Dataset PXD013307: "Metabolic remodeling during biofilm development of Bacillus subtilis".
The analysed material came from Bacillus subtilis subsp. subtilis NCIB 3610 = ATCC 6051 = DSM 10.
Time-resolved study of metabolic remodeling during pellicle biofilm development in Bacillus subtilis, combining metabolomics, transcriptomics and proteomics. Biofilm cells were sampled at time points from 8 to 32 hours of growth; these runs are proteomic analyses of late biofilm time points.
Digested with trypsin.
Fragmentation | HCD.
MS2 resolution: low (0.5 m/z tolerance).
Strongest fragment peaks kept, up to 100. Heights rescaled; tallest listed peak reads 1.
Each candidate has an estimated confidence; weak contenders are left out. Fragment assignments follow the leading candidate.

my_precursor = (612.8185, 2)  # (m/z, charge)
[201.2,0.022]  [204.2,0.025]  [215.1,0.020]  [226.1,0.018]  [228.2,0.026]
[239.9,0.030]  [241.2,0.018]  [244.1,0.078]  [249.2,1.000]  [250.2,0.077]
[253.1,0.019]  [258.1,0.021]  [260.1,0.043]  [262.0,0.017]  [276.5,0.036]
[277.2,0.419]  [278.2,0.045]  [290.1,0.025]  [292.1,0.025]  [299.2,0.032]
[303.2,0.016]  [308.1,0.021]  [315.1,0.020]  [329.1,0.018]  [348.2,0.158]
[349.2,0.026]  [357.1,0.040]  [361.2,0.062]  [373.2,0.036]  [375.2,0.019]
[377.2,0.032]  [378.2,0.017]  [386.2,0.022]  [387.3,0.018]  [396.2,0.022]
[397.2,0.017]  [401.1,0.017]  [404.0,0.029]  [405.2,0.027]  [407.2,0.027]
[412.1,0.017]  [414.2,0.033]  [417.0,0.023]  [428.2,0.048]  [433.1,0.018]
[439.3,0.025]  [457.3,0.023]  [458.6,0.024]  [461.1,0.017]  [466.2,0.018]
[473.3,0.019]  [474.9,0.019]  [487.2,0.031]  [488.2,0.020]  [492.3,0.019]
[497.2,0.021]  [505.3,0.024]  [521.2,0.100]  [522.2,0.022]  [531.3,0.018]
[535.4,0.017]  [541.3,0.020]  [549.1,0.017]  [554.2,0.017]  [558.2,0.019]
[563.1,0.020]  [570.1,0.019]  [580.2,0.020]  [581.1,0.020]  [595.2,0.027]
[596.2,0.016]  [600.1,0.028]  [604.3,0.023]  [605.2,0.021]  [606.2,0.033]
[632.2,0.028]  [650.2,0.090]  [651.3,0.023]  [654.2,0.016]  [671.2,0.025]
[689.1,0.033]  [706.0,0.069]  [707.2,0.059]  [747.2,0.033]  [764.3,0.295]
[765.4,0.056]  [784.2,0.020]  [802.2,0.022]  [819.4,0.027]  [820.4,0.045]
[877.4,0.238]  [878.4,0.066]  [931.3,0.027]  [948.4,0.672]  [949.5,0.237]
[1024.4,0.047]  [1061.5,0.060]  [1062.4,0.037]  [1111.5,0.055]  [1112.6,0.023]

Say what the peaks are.
  249.2 a2
  260.1 y2
  277.2 b2
  348.2 b3
  361.2 y3
  521.2 y4
  522.2 y4 M+1
  632.2 y5-H2O
  650.2 y5
  651.3 y5 M+1
  747.2 y6-NH3
  764.3 y6
  765.4 y6 M+1
  877.4 y7
  878.4 y7 M+1
  948.4 y8
  949.5 y8 M+1

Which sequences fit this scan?
YLALNEC[Carbamidomethyl]TIK
Reliability: 99%

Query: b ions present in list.
b2 and b3.